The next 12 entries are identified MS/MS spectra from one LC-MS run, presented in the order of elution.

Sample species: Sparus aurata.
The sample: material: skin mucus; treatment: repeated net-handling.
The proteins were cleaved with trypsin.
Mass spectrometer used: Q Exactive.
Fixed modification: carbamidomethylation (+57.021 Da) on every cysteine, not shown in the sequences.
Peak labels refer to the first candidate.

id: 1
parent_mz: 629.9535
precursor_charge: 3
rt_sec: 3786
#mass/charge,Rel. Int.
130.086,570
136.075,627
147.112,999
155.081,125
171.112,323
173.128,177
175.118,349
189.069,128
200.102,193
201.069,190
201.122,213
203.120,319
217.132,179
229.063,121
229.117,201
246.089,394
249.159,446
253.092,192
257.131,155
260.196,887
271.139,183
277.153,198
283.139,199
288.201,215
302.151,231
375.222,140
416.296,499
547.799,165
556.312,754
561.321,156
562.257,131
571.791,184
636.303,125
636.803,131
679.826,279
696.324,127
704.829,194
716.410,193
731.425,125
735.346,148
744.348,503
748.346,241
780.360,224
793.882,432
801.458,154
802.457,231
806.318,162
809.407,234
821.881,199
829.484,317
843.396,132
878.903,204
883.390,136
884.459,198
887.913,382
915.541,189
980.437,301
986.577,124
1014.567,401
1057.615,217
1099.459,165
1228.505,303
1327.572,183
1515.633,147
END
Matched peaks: {"147.112": "y1+", "260.196": "y2+", "561.321": "y5+", "636.303": "y11++", "704.829": "y12++", "748.346": "y13++", "821.881": "y14++", "878.903": "y15++", "246.089": "b2+", "130.086": "y1-NH3+", "696.324": "y12-NH3++", "229.063": "b2-NH3+", "806.318": "b14-NH3++", "136.075": "imm. Y", "636.803": "y11++ iso1"}
Candidates:
1. MNFSHGSHEYHAETIK, near certain
Formula: C82H118N24O26S
Monoisotopic mass: 1886.8370 Da
Protein: Pyruvate kinase (PKM, A0A671VPU6)
Protein's organism: Sparus aurata
Likely interfering peptide: FPGQLNADLRK (2+, m/z 629.85): b3+ 302.151, y3+ 416.296, y7+ 829.484, b8+ 843.396, y9+ 1014.567

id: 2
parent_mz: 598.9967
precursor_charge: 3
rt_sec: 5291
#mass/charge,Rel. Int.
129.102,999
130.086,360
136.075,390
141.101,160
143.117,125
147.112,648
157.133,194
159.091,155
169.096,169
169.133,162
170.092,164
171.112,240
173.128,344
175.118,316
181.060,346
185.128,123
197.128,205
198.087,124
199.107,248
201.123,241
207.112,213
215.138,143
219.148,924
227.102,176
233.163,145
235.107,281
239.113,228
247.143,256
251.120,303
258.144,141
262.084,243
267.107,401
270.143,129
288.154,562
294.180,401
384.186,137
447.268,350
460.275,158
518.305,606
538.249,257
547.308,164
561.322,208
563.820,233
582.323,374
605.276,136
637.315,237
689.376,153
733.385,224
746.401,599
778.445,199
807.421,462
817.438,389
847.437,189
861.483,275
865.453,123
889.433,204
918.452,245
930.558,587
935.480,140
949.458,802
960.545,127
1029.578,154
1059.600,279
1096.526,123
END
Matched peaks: {"147.112": "y1+", "173.128": "y3++", "460.275": "y4+", "561.322": "y5+", "689.376": "y6+", "746.401": "y7+", "817.438": "y8+", "865.453": "b9+", "129.102": "y1-H2O+", "130.086": "y1-NH3+", "847.437": "b9-H2O+"}
Candidates:
1. GNTALHIASLAGQTDVVK, very likely
Formula: C77H131N23O26
Monoisotopic mass: 1793.9636 Da
Protein: Ankyrin 3 (ANK3, A0A671XW42)
Protein's organism: Sparus aurata
Likely interfering peptide: NM[+15.9949]QGLVEDFK (2+, m/z 598.79): b2+ 262.084, y2+ 294.180, y4+ 538.249, y5+ 637.315, y7+ 807.421, y8+ 935.480

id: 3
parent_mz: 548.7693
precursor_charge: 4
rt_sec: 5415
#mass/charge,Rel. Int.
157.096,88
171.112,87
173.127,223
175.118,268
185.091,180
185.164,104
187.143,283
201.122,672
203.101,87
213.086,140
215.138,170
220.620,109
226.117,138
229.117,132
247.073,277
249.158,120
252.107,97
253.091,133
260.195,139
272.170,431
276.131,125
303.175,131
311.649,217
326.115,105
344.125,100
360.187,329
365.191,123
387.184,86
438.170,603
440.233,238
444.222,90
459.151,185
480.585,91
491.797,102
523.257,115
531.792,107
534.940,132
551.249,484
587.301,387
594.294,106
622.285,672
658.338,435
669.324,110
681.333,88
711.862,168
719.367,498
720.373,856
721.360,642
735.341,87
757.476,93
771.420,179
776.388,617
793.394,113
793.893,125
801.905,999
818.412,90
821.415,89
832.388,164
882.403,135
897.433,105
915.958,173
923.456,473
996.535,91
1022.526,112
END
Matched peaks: {"175.118": "y1+", "303.175": "y2+", "440.233": "y3+", "220.620": "y3++", "587.301": "y4+", "658.338": "y5+", "771.420": "y6+", "996.535": "y8+", "720.373": "y12++", "480.585": "y12+++", "801.905": "y13++", "534.940": "y13+++", "915.958": "y15++", "711.862": "y12-NH3++", "793.394": "y13-NH3++", "213.086": "b2-H2O+", "344.125": "b3-H2O+", "459.151": "b4-H2O+", "203.101": "a2+", "793.893": "y13-NH3++ iso1"}
Candidates:
1. ETMDIYGTREPQLAFHQR, near certain
Formula: C95H146N28O30S
Monoisotopic mass: 2191.0480 Da
Protein: 26S proteasome non-ATPase regulatory subunit 3 (PSMD3, A0A671WHM3)
Protein's organism: Sparus aurata

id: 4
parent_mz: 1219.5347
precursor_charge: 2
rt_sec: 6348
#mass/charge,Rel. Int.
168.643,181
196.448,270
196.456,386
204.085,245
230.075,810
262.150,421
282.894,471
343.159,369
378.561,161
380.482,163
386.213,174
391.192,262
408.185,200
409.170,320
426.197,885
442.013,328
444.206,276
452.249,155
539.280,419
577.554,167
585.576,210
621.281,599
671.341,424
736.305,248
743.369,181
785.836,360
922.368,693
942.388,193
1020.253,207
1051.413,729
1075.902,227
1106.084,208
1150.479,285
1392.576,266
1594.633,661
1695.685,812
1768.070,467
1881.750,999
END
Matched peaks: {"262.150": "y2+", "391.192": "y3+", "621.281": "y5+", "736.305": "y6+", "922.368": "y8+", "1051.413": "y9+", "1150.479": "y10+", "1392.576": "y12+", "1594.633": "y14+", "1695.685": "y15+", "1881.750": "y16+", "230.075": "b2+", "343.159": "b3+", "444.206": "b4+", "743.369": "b6+", "426.197": "b4-H2O+", "539.280": "b5-H2O+"}
Candidates:
1. DNLTLWTSDNQVEGEDTEESR, near certain
Formula: C99H152N28O44
Monoisotopic mass: 2437.0517 Da
Protein: Tyrosine 3-monooxygenase/tryptophan 5-monooxygenase activation protein, beta polypeptide like (LOC115567184, A0A671V5M6)
Protein's organism: Sparus aurata

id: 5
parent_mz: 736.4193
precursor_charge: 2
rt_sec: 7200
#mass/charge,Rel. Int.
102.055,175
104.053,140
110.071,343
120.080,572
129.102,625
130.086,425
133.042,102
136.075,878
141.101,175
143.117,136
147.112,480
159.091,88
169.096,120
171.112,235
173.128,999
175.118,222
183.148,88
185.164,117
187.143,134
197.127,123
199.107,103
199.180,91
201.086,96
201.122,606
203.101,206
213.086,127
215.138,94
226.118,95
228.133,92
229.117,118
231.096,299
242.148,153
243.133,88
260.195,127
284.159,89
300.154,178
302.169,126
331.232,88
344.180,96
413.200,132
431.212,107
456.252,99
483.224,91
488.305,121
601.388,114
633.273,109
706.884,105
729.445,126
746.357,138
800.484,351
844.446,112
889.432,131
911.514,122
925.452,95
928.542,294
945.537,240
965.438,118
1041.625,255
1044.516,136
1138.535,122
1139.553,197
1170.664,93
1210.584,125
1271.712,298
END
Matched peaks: {"147.112": "y1+", "260.195": "y2+", "488.305": "y4+", "601.388": "y5+", "729.445": "y6+", "800.484": "y7+", "928.542": "y8+", "1041.625": "y9+", "1170.664": "y10+", "1271.712": "y11+", "201.122": "b2+", "302.169": "b3+", "431.212": "b4+", "129.102": "y1-H2O+", "130.086": "y1-NH3+", "911.514": "y8-NH3+", "284.159": "b3-H2O+", "413.200": "b4-H2O+", "173.128": "a2+", "344.180": "int TEL", "102.055": "imm. E"}
Candidates:
1. TVTELQAQLDLLK, near certain
Formula: C65H114N16O22
Monoisotopic mass: 1470.8294 Da
Protein: Ribosome binding protein 1a (RRBP1, A0A671YV38)
Protein's organism: Sparus aurata

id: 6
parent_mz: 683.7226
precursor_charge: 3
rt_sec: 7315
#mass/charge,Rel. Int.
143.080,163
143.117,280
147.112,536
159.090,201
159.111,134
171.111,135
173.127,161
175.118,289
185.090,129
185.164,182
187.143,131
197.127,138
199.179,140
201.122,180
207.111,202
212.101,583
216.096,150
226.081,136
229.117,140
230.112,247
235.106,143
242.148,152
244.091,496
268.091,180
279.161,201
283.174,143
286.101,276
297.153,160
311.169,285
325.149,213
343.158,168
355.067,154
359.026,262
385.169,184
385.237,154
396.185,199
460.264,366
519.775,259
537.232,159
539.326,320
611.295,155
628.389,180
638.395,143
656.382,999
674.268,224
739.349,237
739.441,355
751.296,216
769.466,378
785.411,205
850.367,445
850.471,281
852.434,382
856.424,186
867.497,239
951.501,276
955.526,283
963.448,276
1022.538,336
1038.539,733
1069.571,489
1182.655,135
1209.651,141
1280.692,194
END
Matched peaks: {"147.112": "y1+", "173.127": "y3++", "539.326": "y5+", "638.395": "y6+", "739.441": "y7+", "867.497": "y8+", "1209.651": "y12+", "1280.692": "y13+", "460.264": "b4+", "279.161": "b5++", "656.382": "b6+", "769.466": "b7+", "385.237": "b7++", "955.526": "b9+", "1069.571": "b11+", "1182.655": "b12+", "850.471": "y8-NH3+", "628.389": "a6+", "244.091": "int ADG", "343.158": "int DGGI"}
Candidates:
1. RFGVPVIADGGIQTVGHVVK, near certain
Formula: C93H153N27O25
Monoisotopic mass: 2048.1531 Da

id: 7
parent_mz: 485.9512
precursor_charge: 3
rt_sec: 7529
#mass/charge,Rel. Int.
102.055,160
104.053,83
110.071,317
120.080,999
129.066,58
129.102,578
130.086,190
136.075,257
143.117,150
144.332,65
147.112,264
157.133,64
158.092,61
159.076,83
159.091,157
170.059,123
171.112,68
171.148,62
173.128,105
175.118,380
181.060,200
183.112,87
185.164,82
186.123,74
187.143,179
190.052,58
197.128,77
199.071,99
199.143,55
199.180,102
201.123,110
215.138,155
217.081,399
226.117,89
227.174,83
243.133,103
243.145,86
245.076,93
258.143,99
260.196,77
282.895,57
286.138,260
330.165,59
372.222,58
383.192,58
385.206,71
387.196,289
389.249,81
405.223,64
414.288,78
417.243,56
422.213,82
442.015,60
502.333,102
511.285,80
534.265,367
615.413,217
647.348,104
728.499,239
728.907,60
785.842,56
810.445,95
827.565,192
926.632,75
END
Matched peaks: {"147.112": "y1+", "389.249": "y3+", "502.333": "y4+", "615.413": "y5+", "728.499": "y6+", "827.565": "y7+", "414.288": "y7++", "926.632": "y8+", "245.076": "b2+", "129.102": "y1-H2O+", "130.086": "y1-NH3+", "372.222": "y3-NH3+", "217.081": "a2+", "286.138": "int DGL", "385.206": "int DGLV", "102.055": "imm. E"}
Candidates:
1. DEDGLVVLLLNKK, near certain
Formula: C65H114N16O21
Monoisotopic mass: 1454.8344 Da
Protein: 54 kDa nucleoporin (NUP54, A0A671VBZ0)
Protein's organism: Sparus aurata
Likely interfering peptide: WLKPDGLIFPDR (3+, m/z 486.27): y1+ 175.118, y3+ 387.196, y4+ 534.265, y5+ 647.348, b7+ 810.445

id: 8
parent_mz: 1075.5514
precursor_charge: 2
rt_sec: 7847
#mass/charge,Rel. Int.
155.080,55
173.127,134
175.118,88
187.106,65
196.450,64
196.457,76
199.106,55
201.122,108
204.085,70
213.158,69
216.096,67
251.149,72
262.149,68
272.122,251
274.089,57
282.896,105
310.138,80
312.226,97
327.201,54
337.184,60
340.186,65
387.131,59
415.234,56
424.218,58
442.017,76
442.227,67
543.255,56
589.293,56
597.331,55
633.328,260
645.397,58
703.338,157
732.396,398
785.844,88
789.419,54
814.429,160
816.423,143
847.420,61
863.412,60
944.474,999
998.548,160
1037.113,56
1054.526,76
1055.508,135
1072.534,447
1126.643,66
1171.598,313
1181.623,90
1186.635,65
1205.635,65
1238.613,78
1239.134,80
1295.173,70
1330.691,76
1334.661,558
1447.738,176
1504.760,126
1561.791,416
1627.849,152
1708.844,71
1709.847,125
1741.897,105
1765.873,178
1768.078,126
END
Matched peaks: {"175.118": "y1+", "262.149": "y2+", "633.328": "y7+", "732.396": "y8+", "847.420": "y9+", "944.474": "y10+", "1072.534": "y11+", "1171.598": "y12+", "1334.661": "y13+", "1447.738": "y14+", "1504.760": "y15+", "1561.791": "y16+", "1708.844": "y17+", "1765.873": "y18+", "272.122": "b3+", "442.227": "b5+", "589.293": "b6+", "703.338": "b8+", "816.423": "b9+", "1054.526": "y11-H2O+", "1055.508": "y11-NH3+", "424.218": "b5-H2O+", "173.127": "int LS-CO", "201.122": "int LS", "1709.847": "y17+ iso1"}
Candidates:
1. AAELGFGGIYVQPDVGGSGLSR, near certain
Formula: C95H148N26O31
Monoisotopic mass: 2149.0804 Da
Protein: Isobutyryl-CoA dehydrogenase, mitochondrial (ACAD8, A0A671WP00)
Protein's organism: Sparus aurata

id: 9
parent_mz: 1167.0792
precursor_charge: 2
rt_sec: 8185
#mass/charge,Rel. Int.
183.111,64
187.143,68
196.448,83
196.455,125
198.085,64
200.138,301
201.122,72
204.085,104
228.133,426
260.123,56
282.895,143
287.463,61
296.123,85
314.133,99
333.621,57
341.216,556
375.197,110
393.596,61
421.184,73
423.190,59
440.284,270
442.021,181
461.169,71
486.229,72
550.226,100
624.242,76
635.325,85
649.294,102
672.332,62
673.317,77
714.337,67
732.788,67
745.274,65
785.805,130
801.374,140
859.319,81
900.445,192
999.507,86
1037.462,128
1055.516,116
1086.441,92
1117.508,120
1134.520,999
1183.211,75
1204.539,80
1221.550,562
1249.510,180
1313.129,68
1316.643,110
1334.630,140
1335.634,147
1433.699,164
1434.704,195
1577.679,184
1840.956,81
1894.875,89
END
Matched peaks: {"421.184": "y3+", "550.226": "y4+", "649.294": "y5+", "1037.462": "y8+", "1134.520": "y9+", "1221.550": "y10+", "1334.630": "y11+", "1433.699": "y12+", "228.133": "b2+", "341.216": "b3+", "440.284": "b4+", "801.374": "b7+", "900.445": "b8+", "999.507": "b9+", "200.138": "a2+", "183.111": "int IS-H2O", "201.122": "int IS", "461.169": "int VMDD", "486.229": "int PPYQ", "714.337": "int PPYQVE", "1335.634": "y11+ iso1", "1434.704": "y12+ iso1"}
Candidates:
1. NIIVMDDVVISPPYQVENCK, near certain
Formula: C102H165N25O33S2
Monoisotopic mass: 2332.1443 Da
Protein: LSM12 homolog b (LSM12, A0A671YF40)
Protein's organism: Sparus aurata

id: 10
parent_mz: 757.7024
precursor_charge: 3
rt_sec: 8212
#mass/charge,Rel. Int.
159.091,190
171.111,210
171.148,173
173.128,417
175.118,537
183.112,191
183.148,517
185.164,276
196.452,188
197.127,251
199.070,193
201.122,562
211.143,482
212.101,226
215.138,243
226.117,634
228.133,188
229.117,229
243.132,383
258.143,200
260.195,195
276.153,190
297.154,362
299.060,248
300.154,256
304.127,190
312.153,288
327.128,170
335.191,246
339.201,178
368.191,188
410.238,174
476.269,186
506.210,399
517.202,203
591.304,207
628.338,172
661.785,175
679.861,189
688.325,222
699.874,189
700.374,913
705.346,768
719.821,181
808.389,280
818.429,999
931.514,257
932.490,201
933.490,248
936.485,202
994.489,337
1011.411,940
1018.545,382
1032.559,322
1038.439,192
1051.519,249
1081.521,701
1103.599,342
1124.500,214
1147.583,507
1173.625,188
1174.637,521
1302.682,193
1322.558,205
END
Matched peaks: {"335.191": "y3+", "591.304": "y5+", "705.346": "y6+", "818.429": "y7+", "931.514": "y8+", "1018.545": "y9+", "1147.583": "y10+", "212.101": "b2+", "1011.411": "b9+", "506.210": "b9++", "1124.500": "b10+", "688.325": "y6-NH3+", "1322.558": "b12-H2O+", "661.785": "b12-H2O++"}
Candidates:
1. NPSSHLDMEIESLLNQQSTK, very likely
Formula: C94H155N27O36S
Monoisotopic mass: 2270.0849 Da
Protein: mRNA m(6)A methyltransferase (METTL3, A0A671UJ45)
Protein's organism: Sparus aurata

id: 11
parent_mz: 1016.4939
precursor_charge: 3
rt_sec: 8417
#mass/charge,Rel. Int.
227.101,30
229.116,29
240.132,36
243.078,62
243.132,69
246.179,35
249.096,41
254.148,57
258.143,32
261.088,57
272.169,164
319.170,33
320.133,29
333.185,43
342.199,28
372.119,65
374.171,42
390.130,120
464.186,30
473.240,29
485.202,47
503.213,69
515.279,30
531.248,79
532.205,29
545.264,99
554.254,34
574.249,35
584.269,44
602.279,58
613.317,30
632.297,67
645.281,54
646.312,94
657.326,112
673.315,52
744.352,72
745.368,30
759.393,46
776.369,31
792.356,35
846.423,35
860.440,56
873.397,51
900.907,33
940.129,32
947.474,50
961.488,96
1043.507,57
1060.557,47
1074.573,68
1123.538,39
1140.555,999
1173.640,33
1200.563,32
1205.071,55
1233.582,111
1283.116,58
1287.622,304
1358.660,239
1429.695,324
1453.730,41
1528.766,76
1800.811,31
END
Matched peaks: {"333.185": "y3+", "545.264": "y5+", "646.312": "y6+", "759.393": "y7+", "860.440": "y8+", "961.488": "y9+", "1074.573": "y10+", "1173.640": "y11+"}
Candidates:
1. SNPENNVGLITM[+15.9949]ANNCEVLTTLTPDTGR, very likely
Formula: C124H207N37O48S2
Monoisotopic mass: 3046.4336 Da
Protein: 26S proteasome non-ATPase regulatory subunit 4 (PSMD4, A0A671X0C6)
Protein's organism: Sparus aurata

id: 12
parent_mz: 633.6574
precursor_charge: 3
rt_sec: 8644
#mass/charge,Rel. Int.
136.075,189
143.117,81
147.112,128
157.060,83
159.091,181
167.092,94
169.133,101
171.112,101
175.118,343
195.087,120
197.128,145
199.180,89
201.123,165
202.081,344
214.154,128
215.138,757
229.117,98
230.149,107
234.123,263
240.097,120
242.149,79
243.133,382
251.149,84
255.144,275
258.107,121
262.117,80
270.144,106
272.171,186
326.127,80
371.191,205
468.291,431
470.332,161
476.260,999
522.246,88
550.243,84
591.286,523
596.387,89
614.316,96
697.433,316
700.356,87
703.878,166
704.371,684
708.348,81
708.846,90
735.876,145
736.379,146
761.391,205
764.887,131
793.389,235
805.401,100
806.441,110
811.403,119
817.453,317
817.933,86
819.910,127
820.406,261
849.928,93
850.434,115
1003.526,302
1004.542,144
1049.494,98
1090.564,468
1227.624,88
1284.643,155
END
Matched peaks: {"175.118": "y1+", "272.171": "y2+", "476.260": "y4+", "591.286": "y5+", "704.371": "y6+", "817.453": "y7+", "1003.526": "y8+", "1090.564": "y9+", "1227.624": "y10+", "614.316": "y10++", "1284.643": "y11+", "708.348": "y12++", "764.887": "y13++", "243.133": "b2+", "371.191": "b3+", "255.144": "y2-NH3+", "819.910": "y14-H2O++", "820.406": "y14-NH3++", "215.138": "a2+", "167.092": "int GH-CO", "195.087": "int GH", "201.123": "int LD-CO", "214.154": "int QL-CO", "229.117": "int LD", "240.097": "int EQ-H2O", "242.149": "int QL", "258.107": "int EQ", "326.127": "int MGH", "159.091": "imm. W", "708.846": "y12++ iso1"}
Candidates:
1. LEQLMGHSWLLDGFPR, near certain
Formula: C87H131N23O23S
Monoisotopic mass: 1897.9509 Da
Protein: GTP:AMP phosphotransferase AK3, mitochondrial (AK4, A0A671VDT3)
Protein's organism: Sparus aurata